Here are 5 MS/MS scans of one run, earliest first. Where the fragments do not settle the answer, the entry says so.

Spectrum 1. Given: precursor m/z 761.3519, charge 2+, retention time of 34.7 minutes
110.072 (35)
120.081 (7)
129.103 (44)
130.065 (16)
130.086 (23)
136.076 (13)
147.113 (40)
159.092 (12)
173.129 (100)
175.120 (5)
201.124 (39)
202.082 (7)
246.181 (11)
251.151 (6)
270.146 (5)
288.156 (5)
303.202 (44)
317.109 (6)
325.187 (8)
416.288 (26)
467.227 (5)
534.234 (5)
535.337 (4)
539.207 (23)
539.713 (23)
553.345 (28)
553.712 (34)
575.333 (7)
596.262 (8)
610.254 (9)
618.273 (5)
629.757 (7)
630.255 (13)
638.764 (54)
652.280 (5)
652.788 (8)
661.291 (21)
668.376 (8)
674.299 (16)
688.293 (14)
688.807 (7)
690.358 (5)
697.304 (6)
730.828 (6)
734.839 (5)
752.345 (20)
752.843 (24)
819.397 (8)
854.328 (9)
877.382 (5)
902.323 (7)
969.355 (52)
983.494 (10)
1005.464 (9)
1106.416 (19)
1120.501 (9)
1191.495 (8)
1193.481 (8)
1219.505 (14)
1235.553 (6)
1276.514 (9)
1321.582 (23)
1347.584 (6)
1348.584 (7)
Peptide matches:
1) SLSNDWEDHLGVK with a sodium ion in place of a proton (+21.982 Da); the site is not settled [0.90]
Peak identities:
- 147.113: y1
- 246.181: y2
- 303.202: y3
- 416.288: y4
- 553.345: y5
- 668.376: y6
- 819.397: y7
- 1005.464: y8
- 1120.501: y9
- 1321.582: y11
- 661.291: y11^2
- 201.124: b2
- 288.156: b3
- 854.328: b7
- 969.355: b8
- 1106.416: b9
- 553.712: b9^2
- 1219.505: b10
- 610.254: b10^2
- 1276.514: b11
- 638.764: b11^2
- 688.293: b12^2
- 129.103: y1-18
- 130.086: y1-17
- 652.280: y11-18^2
- 652.788: y11-17^2
- 270.146: b3-18
- 629.757: b11-18^2
- 630.255: b11-17^2
- 173.129: a2
- 752.345: precursor-18^2
- 752.843: precursor-17^2
- 202.082: int. SN
- 251.151: int. HL
- 317.109: int. SND
- 110.072: H immonium
- 159.092: W immonium

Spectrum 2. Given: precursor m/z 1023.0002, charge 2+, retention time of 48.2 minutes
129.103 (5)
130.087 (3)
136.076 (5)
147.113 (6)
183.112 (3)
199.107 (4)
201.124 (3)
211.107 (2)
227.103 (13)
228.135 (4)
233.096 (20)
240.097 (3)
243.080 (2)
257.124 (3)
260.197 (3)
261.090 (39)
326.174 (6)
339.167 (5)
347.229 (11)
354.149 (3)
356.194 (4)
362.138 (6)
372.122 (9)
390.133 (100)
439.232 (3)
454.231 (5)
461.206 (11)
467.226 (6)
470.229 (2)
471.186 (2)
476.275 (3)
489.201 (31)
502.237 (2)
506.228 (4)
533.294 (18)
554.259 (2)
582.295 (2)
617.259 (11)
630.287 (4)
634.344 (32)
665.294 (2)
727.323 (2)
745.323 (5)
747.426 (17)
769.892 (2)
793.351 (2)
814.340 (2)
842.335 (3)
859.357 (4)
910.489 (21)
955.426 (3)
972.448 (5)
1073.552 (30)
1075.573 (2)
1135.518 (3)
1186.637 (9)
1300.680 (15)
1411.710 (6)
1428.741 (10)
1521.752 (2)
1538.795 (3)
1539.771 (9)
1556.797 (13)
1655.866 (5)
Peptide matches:
1) M(+31.99)PEVQQNIYYITGESLK [0.85]
Matched intensity: 91%
Peak identities:
- 147.113: y1
- 260.197: y2
- 347.229: y3
- 476.275: y4
- 533.294: y5
- 634.344: y6
- 747.426: y7
- 910.489: y8
- 1073.552: y9
- 1186.637: y10
- 1300.680: y11
- 1428.741: y12
- 1556.797: y13
- 1655.866: y14
- 261.090: b2
- 390.133: b3
- 489.201: b4
- 617.259: b5
- 745.323: b6
- 859.357: b7
- 972.448: b8
- 1135.518: b9
- 129.103: y1-18
- 130.087: y1-17
- 1411.710: y12-17
- 1538.795: y13-18
- 1539.771: y13-17
- 769.892: y13-18^2
- 243.080: b2-18
- 372.122: b3-18
- 471.186: b4-18
- 842.335: b7-17
- 955.426: b8-17
- 233.096: a2
- 362.138: a3
- 461.206: a4
- 183.112: int. SL-18
- 199.107: int. PE-28
- 201.124: int. SL
- 227.103: int. PE
- 228.135: int. VQ
- 257.124: int. QQ
- 326.174: int. PEV
- 356.194: int. VQQ
- 454.231: int. PEVQ
- 554.259: int. NIYY
- 136.076: Y immonium

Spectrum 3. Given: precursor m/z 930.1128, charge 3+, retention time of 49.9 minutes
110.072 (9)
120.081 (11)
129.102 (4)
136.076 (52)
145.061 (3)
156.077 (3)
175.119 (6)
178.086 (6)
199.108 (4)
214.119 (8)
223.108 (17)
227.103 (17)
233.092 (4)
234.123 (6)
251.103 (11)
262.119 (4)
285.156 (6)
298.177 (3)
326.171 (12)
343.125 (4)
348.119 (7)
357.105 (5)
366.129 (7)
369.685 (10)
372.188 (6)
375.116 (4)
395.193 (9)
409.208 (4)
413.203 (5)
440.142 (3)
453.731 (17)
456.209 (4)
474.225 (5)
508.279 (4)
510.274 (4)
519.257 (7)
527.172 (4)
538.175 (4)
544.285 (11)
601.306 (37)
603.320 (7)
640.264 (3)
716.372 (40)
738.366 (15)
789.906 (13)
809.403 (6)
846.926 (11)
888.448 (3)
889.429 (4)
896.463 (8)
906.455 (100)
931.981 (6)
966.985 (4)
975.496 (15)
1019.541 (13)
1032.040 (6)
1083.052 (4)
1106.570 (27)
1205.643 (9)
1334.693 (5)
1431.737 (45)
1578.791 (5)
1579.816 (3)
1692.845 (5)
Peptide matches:
1) YSDN(+0.98)GSTLSAVNFPEVSLPAHGPNASR [0.90]
Matched intensity: 90%
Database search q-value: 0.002
Peak identities:
- 175.119: y1
- 544.285: y5
- 601.306: y6
- 738.366: y7
- 369.685: y7^2
- 809.403: y8
- 906.455: y9
- 453.731: y9^2
- 1019.541: y10
- 510.274: y10^2
- 1106.570: y11
- 1205.643: y12
- 603.320: y12^2
- 1334.693: y13
- 1431.737: y14
- 716.372: y14^2
- 1578.791: y15
- 789.906: y15^2
- 1692.845: y16
- 846.926: y16^2
- 896.463: y17^2
- 931.981: y18^2
- 975.496: y19^2
- 1032.040: y20^2
- 251.103: b2
- 366.129: b3
- 538.175: b5
- 888.448: y9-18
- 889.429: y9-17
- 966.985: y19-17^2
- 233.092: b2-18
- 348.119: b3-18
- 223.108: a2
- 145.061: int. GS
- 199.108: int. PE-28
- 214.119: int. VN
- 227.103: int. PE
- 234.123: int. NF-28
- 262.119: int. NF
- 285.156: int. AVN
- 298.177: int. SLP
- 326.171: int. PEV
- 372.188: int. SAVN
- 375.116: int. SDN(+0.98)G
- 413.203: int. PEVS
- 110.072: H immonium
- 120.081: F immonium
- 136.076: Y immonium

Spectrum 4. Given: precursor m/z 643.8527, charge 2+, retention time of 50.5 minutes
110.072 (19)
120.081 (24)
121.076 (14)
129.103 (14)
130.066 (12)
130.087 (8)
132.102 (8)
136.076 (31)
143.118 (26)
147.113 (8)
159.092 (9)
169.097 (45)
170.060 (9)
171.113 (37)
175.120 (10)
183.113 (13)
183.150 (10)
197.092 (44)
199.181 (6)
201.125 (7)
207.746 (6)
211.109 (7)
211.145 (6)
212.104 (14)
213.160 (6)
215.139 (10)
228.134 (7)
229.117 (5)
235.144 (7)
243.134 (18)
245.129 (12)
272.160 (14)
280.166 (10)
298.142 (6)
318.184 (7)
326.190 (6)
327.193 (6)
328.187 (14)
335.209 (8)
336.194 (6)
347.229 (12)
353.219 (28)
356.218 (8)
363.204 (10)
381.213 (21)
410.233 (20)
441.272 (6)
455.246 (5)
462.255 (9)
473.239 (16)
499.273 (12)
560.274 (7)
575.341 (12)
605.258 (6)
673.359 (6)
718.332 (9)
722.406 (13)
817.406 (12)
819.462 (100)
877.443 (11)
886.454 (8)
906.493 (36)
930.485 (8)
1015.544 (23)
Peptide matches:
1) IEILVLDEADR selected as M+1 [0.80]
Peak identities:
- 175.120: y1
- 605.258: y5
- 718.332: y6
- 817.406: y7
- 930.485: y8
- 243.134: b2
- 356.218: b3
- 215.139: a2

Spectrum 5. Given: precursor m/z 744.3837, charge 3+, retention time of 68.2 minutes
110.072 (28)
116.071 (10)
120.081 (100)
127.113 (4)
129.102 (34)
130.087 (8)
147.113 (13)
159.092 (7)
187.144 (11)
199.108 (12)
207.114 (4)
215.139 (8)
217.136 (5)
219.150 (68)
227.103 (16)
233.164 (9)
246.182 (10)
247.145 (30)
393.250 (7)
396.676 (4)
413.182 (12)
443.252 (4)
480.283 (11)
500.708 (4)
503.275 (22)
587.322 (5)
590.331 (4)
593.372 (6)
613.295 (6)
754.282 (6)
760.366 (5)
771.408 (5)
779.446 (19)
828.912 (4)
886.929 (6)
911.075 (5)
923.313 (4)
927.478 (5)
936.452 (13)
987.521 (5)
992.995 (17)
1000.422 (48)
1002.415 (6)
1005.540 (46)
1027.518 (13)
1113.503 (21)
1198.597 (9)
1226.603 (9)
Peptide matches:
1) VFITDDATDLIPEWLSFVK and a sodium ion in place of a proton (+21.982 Da), position not fixed by the fragments [0.90]
Peak identities:
- 147.113: y1
- 246.182: y2
- 393.250: y3
- 480.283: y4
- 593.372: y5
- 779.446: y6
- 1005.540: y8
- 503.275: y8^2
- 936.452: y16^2
- 992.995: y17^2
- 247.145: b2
- 1000.422: b9
- 1113.503: b10
- 1226.603: b11
- 129.102: y1-18
- 130.087: y1-17
- 987.521: y8-18
- 219.150: a2
- 1198.597: a11
- 187.144: int. IT-28
- 199.108: int. PE-28
- 215.139: int. IT
- 227.103: int. PE
- 413.182: int. PEW
- 443.252: int. TDLI
- 613.295: int. PEWLS
- 760.366: int. PEWLSF
- 120.081: F immonium
- 159.092: W immonium

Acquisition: Digestion enzyme: trypsin. Acquisition details: instrument Q Exactive, fragmentation HCD.